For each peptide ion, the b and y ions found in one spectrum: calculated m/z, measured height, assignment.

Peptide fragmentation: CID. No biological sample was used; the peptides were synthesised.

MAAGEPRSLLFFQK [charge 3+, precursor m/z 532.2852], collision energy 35
203.0849	5	b2
274.1220	2	b3
275.1714	1	y2
285.1577	1	y4^2+
331.1435	1	b4
357.1736	1	b7^2+
398.2418	1	y6^2+
422.2398	1	y3
460.1860	3	b5
513.7737	2	b10^2+
519.8083	1	y8^2+
557.2388	1	b6
568.3348	21	y9^2+
569.3082	2	y4
587.3079	1	b11^2+
632.8561	2	y10^2+
661.3668	9	y11^2+
682.3923	1	y5
696.8853	100	y12^2+
713.3399	1	b7
732.4039	56	y13^2+
795.4763	10	y6
800.3719	1	b8
882.5084	1	y7
913.4560	1	b9
1026.5400	1	b10
1135.6622	1	y9
1173.6085	1	b11
1320.6769	1	b12
1321.7263	1	y11

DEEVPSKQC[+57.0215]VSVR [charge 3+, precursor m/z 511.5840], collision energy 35
175.1190	1	y1
181.1133	1	y3^2+
230.6475	1	y4^2+
245.0768	11	b2
274.1874	1	y2
310.6629	1	y5^2+
361.2194	5	y3
374.1194	17	b3
393.1874	1	b7^2+
438.7396	1	y7^2+
457.2167	2	b8^2+
460.2878	3	y4
473.1878	34	b4
482.2556	3	y8^2+
530.7820	100	y9^2+
537.2321	3	b9^2+
570.2406	1	b5
580.3162	23	y10^2+
586.7662	4	b10^2+
620.3185	2	y5
630.2823	2	b11^2+
644.8375	42	y11^2+
657.2726	1	b6
679.8165	1	b12^2+
709.3588	1	y12^2+
748.3770	1	y6
785.3676	1	b7
876.4720	1	y7
913.4261	1	b8
963.5040	1	y8
1060.5568	1	y9
1073.4568	1	b9

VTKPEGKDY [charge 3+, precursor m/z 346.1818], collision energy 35
165.1128	1	b3^2+
182.0812	3	y1
201.1234	2	b2
213.1052	1	y3^2+
241.6159	1	y4^2+
278.1605	1	b5^2+
297.1081	1	y2
306.1372	1	y5^2+
306.6712	1	b6^2+
329.2183	1	b3
354.6636	1	y6^2+
370.7187	1	b7^2+
418.7111	22	y7^2+
425.2031	1	y3
426.2711	1	b4
428.2322	4	b8^2+
469.2349	100	y8^2+
482.2245	1	y4
555.3137	1	b5
611.2672	1	y5
612.3351	1	b6
708.3199	8	y6
740.4301	1	b7

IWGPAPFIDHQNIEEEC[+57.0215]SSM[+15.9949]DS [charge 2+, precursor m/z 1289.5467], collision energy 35
455.1442	4	y4
525.2820	6	b5
542.1763	1	y5
622.3348	1	b6
702.2069	14	y6
745.3830	1	b13^2+
769.4032	1	b7
831.2495	9	y7
882.4872	9	b8
960.2921	9	y8
978.8829	3	y16^2+
997.5142	11	b9
1018.9622	1	b17^2+
1027.4093	2	y17^2+
1062.4781	7	b18^2+
1062.9279	7	y18^2+
1089.3347	16	y9
1105.9943	9	b19^2+
1111.4542	26	y19^2+
1134.5731	9	b10
1139.9650	100	y20^2+
1179.5120	10	b20^2+
1202.4187	8	y10
1233.0046	24	y21^2+
1237.0254	71	b21^2+
1262.6317	12	b11
1316.4617	6	y11
1376.6746	13	b12
1489.7587	54	b13
1581.5792	13	y13
1618.8013	26	b14
1696.6061	19	y14
1747.8439	56	b15
1809.6902	5	y15
1876.8865	38	b16

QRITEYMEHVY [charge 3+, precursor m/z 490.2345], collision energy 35
143.0871	1	b2^2+
182.0812	82	y1
250.1530	5	b4^2+
274.1292	2	y4^2+
281.1496	14	y2
285.1670	4	b2
314.6743	31	b5^2+
339.6494	29	y5^2+
396.2060	45	b6^2+
398.2510	25	b3
418.2085	16	y3
421.1811	100	y6^2+
461.7262	25	b7^2+
499.2987	10	b4
526.2475	7	b8^2+
536.2262	3	y8^2+
547.2511	80	y4
592.7682	4	y9^2+
594.7770	22	b9^2+
628.3413	75	b5
644.3112	62	b10^2+
670.8188	7	y10^2+
678.2916	83	y5
791.4046	22	b6
841.3549	32	y6
922.4451	1	b7
970.3975	2	y7
1051.4877	1	b8
1184.5293	1	y9

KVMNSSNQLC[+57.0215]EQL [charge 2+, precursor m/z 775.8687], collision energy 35
228.1707	1	b2
260.1605	7	y2
324.1627	1	b6^2+
359.2112	7	b3
381.1842	1	b7^2+
389.2031	7	y3
445.2134	1	b8^2+
473.2541	4	b4
549.2337	33	y4
560.2861	6	b5
581.7708	3	b10^2+
646.2921	13	b11^2+
647.3181	11	b6
662.3178	23	y5
710.3214	100	b12^2+
761.3610	10	b7
790.3763	4	y6
889.4196	27	b8
904.4193	8	y7
991.4513	6	y8
1002.5037	69	b9
1078.4834	8	y9
1162.5343	36	b10
1192.5262	14	y10
1291.5769	31	b11
1323.5668	7	y11
1419.6355	1	b12
1422.6351	1	y12

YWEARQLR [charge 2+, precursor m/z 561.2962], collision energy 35
175.1190	21	y1
288.2030	5	y2
322.2036	100	y5^2+
350.1499	25	b2
386.7249	7	y6^2+
416.2616	19	y3
474.2403	5	b7^2+
479.1925	8	b3
479.7645	13	y7^2+
550.2296	12	b4
572.3627	2	y4
643.3998	7	y5
706.3307	9	b5
772.4424	7	y6
834.3893	7	b6
947.4734	29	b7
958.5217	1	y7

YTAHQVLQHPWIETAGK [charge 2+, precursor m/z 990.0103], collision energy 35
275.1714	1	y3
336.1554	1	b3
376.2191	10	y4
451.2425	1	y8^2+
473.2143	8	b4
505.2617	11	y5
588.3015	1	b10^2+
601.2729	18	b5
618.3457	9	y6
640.3433	1	y11^2+
681.3411	4	b11^2+
700.3413	28	b6
737.8831	6	b12^2+
753.9068	6	y13^2+
802.4044	12	b13^2+
804.4250	11	y7
813.4254	27	b7
822.4363	36	y14^2+
852.9283	7	b14^2+
857.9548	18	y15^2+
888.4468	28	b15^2+
901.4778	100	y8
908.4786	6	y16^2+
916.9576	17	b16^2+
941.4839	48	b8
1038.5367	49	y9
1078.5428	70	b9
1166.5953	19	y10
1175.5956	3	b10
1279.6793	49	y11
1361.6749	12	b11
1378.7478	31	y12
1474.7590	18	b12
1506.8064	12	y13
1603.8016	14	b13
1643.8652	1	y14
1704.8492	3	b14
1714.9023	1	y15
1775.8864	2	b15
1815.9501	1	y16
1832.9078	1	b16

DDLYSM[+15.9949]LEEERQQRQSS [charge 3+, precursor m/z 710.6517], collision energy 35
231.0612	2	b2
239.1244	1	y4^2+
303.1537	1	y5^2+
321.1405	1	y3
344.1452	11	b3
367.1830	1	y6^2+
445.2336	2	y7^2+
477.2416	1	y4
507.2086	6	b4
509.7549	3	y8^2+
574.2762	7	y9^2+
594.2406	2	b5
605.3002	1	y5
638.7974	6	y10^2+
695.3395	7	y11^2+
699.2981	10	b11^2+
733.3588	1	y6
741.2760	1	b6
763.3274	1	b12^2+
768.8572	9	y12^2+
812.3732	100	y13^2+
854.3600	1	b7
889.4598	1	y7
893.9048	97	y14^2+
905.4072	1	b14^2+
950.4469	20	y15^2+
969.4365	3	b15^2+
983.4026	1	b8
1007.9604	1	y16^2+
1012.9525	3	b16^2+
1018.5024	1	y8
1112.4452	1	b9
1147.5450	1	y9
1241.4878	1	b10